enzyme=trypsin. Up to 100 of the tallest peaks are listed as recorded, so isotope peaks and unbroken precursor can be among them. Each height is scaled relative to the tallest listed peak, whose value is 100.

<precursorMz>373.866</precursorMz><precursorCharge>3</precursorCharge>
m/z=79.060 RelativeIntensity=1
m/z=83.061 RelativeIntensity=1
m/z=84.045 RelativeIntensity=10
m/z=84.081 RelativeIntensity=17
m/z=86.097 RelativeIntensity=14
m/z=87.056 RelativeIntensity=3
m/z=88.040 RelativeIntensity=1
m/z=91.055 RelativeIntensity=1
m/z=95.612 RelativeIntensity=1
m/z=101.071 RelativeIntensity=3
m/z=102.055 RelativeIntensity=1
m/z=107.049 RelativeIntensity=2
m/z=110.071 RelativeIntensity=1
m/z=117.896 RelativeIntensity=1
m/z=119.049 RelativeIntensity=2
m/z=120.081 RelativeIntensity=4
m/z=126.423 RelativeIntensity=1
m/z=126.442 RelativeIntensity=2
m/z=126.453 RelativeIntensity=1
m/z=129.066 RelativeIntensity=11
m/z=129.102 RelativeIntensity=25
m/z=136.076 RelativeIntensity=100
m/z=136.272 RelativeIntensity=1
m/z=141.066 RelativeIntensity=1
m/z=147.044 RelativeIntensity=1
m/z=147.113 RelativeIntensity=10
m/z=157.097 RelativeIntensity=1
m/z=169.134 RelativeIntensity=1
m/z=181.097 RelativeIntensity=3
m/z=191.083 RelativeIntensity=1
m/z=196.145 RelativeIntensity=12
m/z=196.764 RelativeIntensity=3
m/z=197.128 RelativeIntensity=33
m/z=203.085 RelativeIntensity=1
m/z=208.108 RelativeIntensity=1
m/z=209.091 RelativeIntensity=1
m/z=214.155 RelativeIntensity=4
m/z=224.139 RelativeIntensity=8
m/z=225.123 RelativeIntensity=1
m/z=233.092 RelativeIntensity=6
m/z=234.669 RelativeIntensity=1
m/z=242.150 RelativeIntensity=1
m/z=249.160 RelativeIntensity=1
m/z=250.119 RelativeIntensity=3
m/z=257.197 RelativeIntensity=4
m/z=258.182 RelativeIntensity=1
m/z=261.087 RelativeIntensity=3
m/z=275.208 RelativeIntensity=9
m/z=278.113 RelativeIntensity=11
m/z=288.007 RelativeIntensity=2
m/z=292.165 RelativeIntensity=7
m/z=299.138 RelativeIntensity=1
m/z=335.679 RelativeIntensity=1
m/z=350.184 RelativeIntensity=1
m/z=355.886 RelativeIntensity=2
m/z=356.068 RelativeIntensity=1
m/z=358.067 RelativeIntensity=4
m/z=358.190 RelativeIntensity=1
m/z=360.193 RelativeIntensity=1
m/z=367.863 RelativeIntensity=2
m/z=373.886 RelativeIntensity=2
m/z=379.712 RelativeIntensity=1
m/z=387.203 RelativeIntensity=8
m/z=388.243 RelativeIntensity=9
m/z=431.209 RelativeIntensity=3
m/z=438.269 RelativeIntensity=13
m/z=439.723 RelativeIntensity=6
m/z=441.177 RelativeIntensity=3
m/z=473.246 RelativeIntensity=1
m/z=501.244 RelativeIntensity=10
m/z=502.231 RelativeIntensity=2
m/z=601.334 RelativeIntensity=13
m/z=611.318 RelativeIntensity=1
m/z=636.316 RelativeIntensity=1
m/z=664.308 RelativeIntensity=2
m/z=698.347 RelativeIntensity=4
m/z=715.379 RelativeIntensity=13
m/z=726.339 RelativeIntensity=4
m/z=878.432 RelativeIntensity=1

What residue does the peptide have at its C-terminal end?
Lysine, symbol K.

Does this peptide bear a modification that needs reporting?
No, none.

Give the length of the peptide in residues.
Its length is 8 residues.

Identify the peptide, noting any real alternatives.
QIYNYYKK
Estimated probability: 0.99

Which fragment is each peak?
84.05: Q-NH3 immonium
84.08: K-NH3 immonium
86.10: L/I immonium
87.06: N immonium
101.07: a_1
129.10: y_1-H2O
136.08: Y immonium
147.11: y_1
214.16: a_2
224.14: b_2-H2O
225.12: b_2-NH3
242.15: b_2
250.12: int. YN-CO
257.20: y_2-H2O
258.18: y_2-NH3
275.21: y_2
278.11: int. YN
292.17: int. YK
358.19: y_5++
367.86: precursor-H2O+++
387.20: b_3-H2O
431.21: y_6-NH3++
438.27: y_3
439.72: y_6++
441.18: int. YNY
501.24: b_4-H2O
502.23: b_4-NH3
601.33: y_4
664.31: b_5-H2O
698.35: y_5-NH3
715.38: y_5
878.43: y_6

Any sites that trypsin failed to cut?
Missed cleavages: 1; C-terminal to K7.

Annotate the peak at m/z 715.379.
You are looking at y_5 at m/z 715.379, which corresponds to the last 5 residues (NYYKK), charge 1+.

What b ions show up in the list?
b2.

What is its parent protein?
Transaldolase (SMACR_05032, A0A8S9A325), residues 209 to 216.